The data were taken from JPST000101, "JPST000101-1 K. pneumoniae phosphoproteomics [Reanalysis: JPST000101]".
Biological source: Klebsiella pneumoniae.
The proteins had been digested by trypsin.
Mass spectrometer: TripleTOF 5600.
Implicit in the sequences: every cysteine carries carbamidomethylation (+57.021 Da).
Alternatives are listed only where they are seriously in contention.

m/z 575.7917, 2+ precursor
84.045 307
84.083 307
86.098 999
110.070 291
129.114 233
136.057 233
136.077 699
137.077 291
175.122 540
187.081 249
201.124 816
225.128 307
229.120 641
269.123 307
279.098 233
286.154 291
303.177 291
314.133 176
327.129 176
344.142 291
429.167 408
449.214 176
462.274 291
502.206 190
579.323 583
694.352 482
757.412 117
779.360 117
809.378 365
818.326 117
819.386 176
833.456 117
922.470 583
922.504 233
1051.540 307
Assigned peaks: 84.045 -> immonium E-H2O; 86.098 -> immonium L/I; 129.114 -> immonium R; 136.077 -> immonium Y; 175.122 -> y1; 201.124 -> a2; 229.120 -> b2; 279.098 -> internal DY; 286.154 -> y2-NH3; 303.177 -> y2; 344.142 -> internal LDD; 579.323 -> y4; 694.352 -> y5; 809.378 -> y6; 922.470 -> y7
ID: VELDDYLQR [99%]
Modifications: none | Error: +1.9 ppm | Intensity explained: 62% | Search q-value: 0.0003